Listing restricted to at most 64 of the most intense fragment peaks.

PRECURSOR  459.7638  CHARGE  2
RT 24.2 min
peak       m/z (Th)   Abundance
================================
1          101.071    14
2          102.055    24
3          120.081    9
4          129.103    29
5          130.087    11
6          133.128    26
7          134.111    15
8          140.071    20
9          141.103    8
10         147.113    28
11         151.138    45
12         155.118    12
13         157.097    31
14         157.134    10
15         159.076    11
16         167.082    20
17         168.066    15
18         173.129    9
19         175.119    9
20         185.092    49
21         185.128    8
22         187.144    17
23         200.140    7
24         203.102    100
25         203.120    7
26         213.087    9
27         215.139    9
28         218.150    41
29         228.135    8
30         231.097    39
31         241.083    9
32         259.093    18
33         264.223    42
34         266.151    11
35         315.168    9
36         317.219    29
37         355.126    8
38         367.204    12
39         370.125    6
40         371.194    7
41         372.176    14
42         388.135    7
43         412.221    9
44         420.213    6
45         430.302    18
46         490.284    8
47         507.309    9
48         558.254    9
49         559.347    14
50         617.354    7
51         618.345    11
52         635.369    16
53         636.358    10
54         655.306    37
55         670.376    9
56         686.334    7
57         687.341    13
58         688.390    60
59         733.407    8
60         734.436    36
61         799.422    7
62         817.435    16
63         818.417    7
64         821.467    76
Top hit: SLNPQDIK[+4.0251]
P(correct): 95%
Also possible: none
PTMs: a SILAC label on K8
Formula: C39H63[2H]4N11O14
Precursor mass error: +1.1 ppm
Share of listed intensity explained: 19%
Taxon: Homo sapiens
Neutral mass: 917.513 Da
Order not shown by the fragments: S1-N3, Q5-D6
Peak annotations:
- 101.071: immonium Q
- 133.128: y1-H2O
- 134.111: y1-NH3
- 151.138: y1
- 173.129: a2
- 264.223: y2
- 315.168: b3
- 412.221: b4
- 490.284: y4-NH3
- 507.309: y4
- 655.306: b6

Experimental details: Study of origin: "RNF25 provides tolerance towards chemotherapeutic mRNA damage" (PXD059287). Taxon: Homo sapiens. Sample details: strain: HAP1; material: cells; dose: 5 µM; time: 4 hours; extract: diGly (ubiquitin remnant) peptide enrichment. Protein cleavage by trypsin. The instrument in this experiment was Q Exactive Plus; ions were fragmented by HCD.